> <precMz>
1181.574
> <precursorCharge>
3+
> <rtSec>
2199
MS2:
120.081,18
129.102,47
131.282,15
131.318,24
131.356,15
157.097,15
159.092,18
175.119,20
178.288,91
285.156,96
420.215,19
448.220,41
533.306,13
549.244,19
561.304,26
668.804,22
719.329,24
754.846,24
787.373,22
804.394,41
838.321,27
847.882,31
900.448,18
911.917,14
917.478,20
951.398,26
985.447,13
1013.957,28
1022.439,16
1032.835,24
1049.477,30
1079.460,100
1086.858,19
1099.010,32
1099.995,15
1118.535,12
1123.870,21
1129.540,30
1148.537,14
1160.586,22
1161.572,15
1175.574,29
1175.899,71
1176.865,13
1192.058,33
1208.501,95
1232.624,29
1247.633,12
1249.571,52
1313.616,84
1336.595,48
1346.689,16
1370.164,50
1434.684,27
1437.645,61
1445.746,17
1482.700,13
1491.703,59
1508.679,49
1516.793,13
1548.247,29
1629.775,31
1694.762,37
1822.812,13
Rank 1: GVQYLNEIKDSVVAGFQWATKEGALC(+57.02)EENMR
Assignment confidence: very strong, 99%
Next best: none found
Elemental formula: C154H240N42O50S2
Theoretical neutral mass: 3541.6970 Da
Matched intensity: 86%
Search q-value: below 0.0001
Species: Mus musculus
Order not fixed by the main ion series: G1-V2, C26-E27, E28-M30
Explained peaks:
* 120.081 = imm. F
* 129.102 = a_2
* 157.097 = b_2
* 159.092 = imm. W
* 175.119 = y_1
* 285.156 = b_3
* 448.220 = b_4
* 533.306 = a_5
* 549.244 = y_4
* 561.304 = b_5
* 668.804 = y_11^2
* 719.329 = y_12^2
* 754.846 = y_13^2
* 804.394 = b_7
* 838.321 = y_6
* 847.882 = y_14^2
* 900.448 = b_8-NH3
* 911.917 = y_15^2
* 917.478 = b_8
* 951.398 = y_7
* 985.447 = y_16^2
* 1013.957 = y_17^2
* 1022.439 = y_8
* 1049.477 = y_18^2
* 1079.460 = y_9
* 1086.858 = y_28^3
* 1099.010 = y_19^2
* 1129.540 = y_29^3
* 1148.537 = y_20^2
* 1160.586 = b_10
* 1175.574 = precursor-H2O^3
* 1175.899 = precursor-NH3^3
* 1192.058 = y_21^2
* 1208.501 = y_10
* 1232.624 = b_22^2
* 1247.633 = b_11
* 1249.571 = y_22^2
* 1313.616 = y_23^2
* 1336.595 = y_11
* 1346.689 = b_12
* 1370.164 = y_24^2
* 1434.684 = y_25^2
* 1437.645 = y_12
* 1445.746 = b_13
* 1482.700 = y_26-H2O^2
* 1491.703 = y_26^2
* 1508.679 = y_13
* 1516.793 = b_14
* 1548.247 = y_27^2
* 1629.775 = y_28^2
* 1694.762 = y_14
* 1822.812 = y_15

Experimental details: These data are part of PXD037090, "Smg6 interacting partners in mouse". The sample was obtained from Mus musculus. Conditions of this sample: material: chromatoid body from testis; genotype: control (Smg6 floxed, Ngn3-Cre negative); extract: DDX4 immunoprecipitation (chromatoid body isolation). The sample was digested using trypsin. Spectra from LTQ Orbitrap Elite, fragmentation method HCD.